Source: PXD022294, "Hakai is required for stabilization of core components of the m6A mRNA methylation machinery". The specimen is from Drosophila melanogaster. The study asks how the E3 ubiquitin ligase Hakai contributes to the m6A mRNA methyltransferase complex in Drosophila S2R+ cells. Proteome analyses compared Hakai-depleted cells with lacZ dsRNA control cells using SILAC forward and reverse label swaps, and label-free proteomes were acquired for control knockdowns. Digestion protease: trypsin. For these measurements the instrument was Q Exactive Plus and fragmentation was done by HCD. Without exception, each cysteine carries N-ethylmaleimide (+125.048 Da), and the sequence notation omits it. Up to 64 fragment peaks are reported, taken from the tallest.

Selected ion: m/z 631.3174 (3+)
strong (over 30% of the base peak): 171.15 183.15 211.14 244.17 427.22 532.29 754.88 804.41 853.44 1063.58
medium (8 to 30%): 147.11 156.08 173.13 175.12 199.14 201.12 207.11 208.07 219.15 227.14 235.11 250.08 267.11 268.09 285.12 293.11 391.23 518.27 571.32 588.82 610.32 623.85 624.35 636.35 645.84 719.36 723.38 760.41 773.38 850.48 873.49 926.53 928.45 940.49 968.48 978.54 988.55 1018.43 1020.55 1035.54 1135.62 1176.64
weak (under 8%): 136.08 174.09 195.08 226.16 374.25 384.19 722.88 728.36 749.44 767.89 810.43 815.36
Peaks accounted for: 175.12 is y1, 267.11 is b2-H2O, 268.09 is b2-NH3, 285.12 is b2, 374.25 is y3, 384.19 is b3, 588.82 is y10 2+, 636.35 is y5, 645.84 is y11 2+, 719.36 is y12 2+, 722.88 is y13-CH4SO 2+, 723.38 is y13-CH4SO 2+ 13C, 749.44 is y6, 754.88 is y13 2+, 804.41 is y14 2+, 850.48 is y7, 978.54 is y8, 1176.64 is y10
Peptide candidates:
1. (+42.01)-NQVAM(+15.99)NPTQTIFDAKR (prob. 70%)